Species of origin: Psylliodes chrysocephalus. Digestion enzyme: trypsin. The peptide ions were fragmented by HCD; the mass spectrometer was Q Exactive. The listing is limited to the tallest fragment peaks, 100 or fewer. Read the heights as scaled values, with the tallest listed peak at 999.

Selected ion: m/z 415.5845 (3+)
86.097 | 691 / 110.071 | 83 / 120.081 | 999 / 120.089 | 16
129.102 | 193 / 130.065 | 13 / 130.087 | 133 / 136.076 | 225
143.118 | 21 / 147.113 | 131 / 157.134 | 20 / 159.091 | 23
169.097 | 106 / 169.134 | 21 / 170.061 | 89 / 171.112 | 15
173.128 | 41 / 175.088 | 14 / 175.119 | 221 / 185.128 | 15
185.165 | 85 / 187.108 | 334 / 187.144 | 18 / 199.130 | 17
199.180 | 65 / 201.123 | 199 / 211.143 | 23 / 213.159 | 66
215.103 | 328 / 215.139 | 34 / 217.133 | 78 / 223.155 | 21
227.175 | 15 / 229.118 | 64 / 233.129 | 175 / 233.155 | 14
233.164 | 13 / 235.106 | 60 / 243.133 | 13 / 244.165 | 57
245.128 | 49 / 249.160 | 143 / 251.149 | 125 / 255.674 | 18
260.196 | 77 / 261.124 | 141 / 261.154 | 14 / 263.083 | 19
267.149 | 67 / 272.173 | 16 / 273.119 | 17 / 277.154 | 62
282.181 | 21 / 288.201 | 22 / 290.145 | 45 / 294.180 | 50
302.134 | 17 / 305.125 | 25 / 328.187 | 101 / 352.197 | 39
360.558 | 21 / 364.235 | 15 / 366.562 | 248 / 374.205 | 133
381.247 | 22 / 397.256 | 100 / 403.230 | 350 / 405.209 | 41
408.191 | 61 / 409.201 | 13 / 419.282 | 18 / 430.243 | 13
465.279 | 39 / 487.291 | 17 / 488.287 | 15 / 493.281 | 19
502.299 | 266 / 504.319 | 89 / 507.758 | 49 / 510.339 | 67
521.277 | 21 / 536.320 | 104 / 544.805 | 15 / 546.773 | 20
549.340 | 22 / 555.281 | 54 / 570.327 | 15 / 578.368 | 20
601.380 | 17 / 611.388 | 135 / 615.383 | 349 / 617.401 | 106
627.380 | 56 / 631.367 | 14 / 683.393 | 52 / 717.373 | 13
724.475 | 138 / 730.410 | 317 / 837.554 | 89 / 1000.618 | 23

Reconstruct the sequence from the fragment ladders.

The precursor, m/z 415.5845 with charge state 3+, has neutral mass 1243.732 Da.

The y series goes from the C-terminus, and its starting value is water plus a proton (19.018):
y1 147.113: +128.095 = K
y2 260.196: +113.083 = L/I
y3 397.256: +137.060 = H
y4 510.339: +113.083 = L/I
y5 611.388: +101.049 = T
y6 724.475: +113.087 = L/I
y7 837.554: +113.079 = L/I
y8 1000.618: +163.064 = Y
From the final y ion to the whole peptide (MH+): 244.12 = tentatively F + P, or L/I + M, order unknown

b ladder as read from the N-terminus, with a proton (1.007) as the base:
b2 245.128: +244.121 = tentatively F + P, or L/I + M, order unknown
b3 408.191: +163.063 = Y
b4 521.277: +113.086 = L/I

From these steps alone: [244.121 Da]YLLTLHLK. L = Leu or Ile.

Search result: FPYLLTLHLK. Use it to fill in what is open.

Gap 244.121 -> FP (244.121)
Total: 1243.733 Da calculated, 1243.732 Da from the precursor.

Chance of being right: 99%
Fragment assignments:
m/z 86.097: immonium L/I
m/z 110.071: immonium H
m/z 120.081: immonium F
m/z 129.102: y1-H2O
m/z 130.087: y1-NH3
m/z 136.076: immonium Y
m/z 147.113: y1
m/z 199.130: y3^2
m/z 217.133: a2
m/z 245.128: b2
m/z 255.674: y4^2
m/z 260.196: y2
m/z 352.197: int(TLH)
m/z 364.235: int(LHL)
m/z 366.562: y9^3
m/z 374.205: int(PYL)
m/z 397.256: y3
m/z 408.191: b3
m/z 419.282: y7^2
m/z 465.279: int(LTLH)
m/z 487.291: int(PYLL)
m/z 493.281: b8^2
m/z 510.339: y4
m/z 521.277: b4
m/z 549.340: y9^2
m/z 611.388: y5
m/z 724.475: y6
m/z 837.554: y7
m/z 1000.618: y8